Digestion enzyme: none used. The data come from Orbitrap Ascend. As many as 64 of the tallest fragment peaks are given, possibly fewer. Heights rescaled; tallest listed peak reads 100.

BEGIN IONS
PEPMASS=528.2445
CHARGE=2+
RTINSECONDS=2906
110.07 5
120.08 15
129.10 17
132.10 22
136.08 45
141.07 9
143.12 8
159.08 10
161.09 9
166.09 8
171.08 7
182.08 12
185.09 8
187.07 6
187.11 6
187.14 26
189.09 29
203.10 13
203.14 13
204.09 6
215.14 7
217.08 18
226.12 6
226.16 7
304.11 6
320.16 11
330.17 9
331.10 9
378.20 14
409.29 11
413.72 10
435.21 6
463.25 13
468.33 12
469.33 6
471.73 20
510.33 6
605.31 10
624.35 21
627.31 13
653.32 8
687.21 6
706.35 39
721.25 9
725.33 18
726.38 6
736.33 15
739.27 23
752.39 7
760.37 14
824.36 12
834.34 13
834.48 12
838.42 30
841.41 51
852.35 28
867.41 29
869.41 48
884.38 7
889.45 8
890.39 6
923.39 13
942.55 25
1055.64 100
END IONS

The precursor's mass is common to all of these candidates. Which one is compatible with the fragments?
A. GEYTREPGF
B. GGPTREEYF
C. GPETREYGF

GEYTREPGF, labeled A. Ion matches (b and y): 9 for A, 2 for B and 2 for C.

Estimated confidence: very high
Fragment ions: 166.09 -> y1+, 320.16 -> y3+, 605.31 -> y5+, 706.35 -> y6+, 869.41 -> y7+, 435.21 -> y7++, 187.07 -> b2+, 736.33 -> b6+, 890.39 -> b8+, 159.08 -> a2+, 120.08 -> Imm-F, 136.08 -> Imm-Y